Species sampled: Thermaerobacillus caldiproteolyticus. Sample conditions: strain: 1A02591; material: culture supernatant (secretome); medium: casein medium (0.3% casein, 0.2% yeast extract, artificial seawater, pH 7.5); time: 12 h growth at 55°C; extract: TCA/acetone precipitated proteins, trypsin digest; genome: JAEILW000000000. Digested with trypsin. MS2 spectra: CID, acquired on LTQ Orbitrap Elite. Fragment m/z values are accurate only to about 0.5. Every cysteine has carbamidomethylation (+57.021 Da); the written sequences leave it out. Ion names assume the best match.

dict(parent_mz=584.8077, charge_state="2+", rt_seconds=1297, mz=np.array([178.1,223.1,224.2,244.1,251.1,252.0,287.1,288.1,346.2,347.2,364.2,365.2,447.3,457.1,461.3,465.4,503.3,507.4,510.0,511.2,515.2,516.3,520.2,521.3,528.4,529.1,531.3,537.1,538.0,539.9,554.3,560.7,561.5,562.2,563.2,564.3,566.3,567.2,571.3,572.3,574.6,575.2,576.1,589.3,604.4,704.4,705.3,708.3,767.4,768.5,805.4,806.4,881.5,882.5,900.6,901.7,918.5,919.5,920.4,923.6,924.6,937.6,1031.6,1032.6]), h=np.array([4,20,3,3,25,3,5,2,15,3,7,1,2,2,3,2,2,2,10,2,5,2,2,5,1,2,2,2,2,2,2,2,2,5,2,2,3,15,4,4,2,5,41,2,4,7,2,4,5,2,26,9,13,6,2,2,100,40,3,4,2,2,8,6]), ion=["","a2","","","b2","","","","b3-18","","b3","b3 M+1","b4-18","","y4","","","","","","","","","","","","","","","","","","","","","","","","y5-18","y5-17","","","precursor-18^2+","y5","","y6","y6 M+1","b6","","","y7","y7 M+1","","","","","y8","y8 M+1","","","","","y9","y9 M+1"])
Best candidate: HIITDQTQGR
Match confidence: very strong, 99%
Close rivals: n/a
Error: +1.0 ppm
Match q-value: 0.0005
Source protein: GTP cyclohydrolase 1 type 2 homolog (HNR31_000261, A0A7V9Z3R7)
Taxon: Thermaerobacillus caldiproteolyticus
Observed mass: 1167.601 Da